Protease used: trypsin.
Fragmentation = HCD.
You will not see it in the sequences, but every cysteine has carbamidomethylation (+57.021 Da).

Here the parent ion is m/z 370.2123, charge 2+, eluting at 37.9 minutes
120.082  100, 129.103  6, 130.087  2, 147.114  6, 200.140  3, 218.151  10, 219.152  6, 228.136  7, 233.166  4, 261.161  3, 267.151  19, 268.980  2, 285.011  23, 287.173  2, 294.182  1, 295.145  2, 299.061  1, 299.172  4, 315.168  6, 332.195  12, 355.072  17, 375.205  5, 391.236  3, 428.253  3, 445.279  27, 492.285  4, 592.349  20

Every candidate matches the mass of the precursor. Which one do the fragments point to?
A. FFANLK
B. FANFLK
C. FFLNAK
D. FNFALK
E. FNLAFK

C
How many b and y ions does each candidate match? 4 for A, 3 for B, 6 for C, 2 for D and 4 for E.

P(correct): 99%
Explained peaks:
| m/z | ion |
|---|---|
| 147.114 | y1 |
| 218.151 | y2 |
| 332.195 | y3 |
| 445.279 | y4 |
| 592.349 | y5 |
| 295.145 | b2 |
| 129.103 | y1-18 |
| 130.087 | y1-17 |
| 200.140 | y2-18 |
| 315.168 | y3-17 |
| 428.253 | y4-17 |
| 267.151 | a2 |
| 228.136 | internal LN |
| 233.166 | internal FL-28 |
| 261.161 | internal FL |
| 299.172 | internal LNA |
| 375.205 | internal FLN |
| 120.082 | imm. F |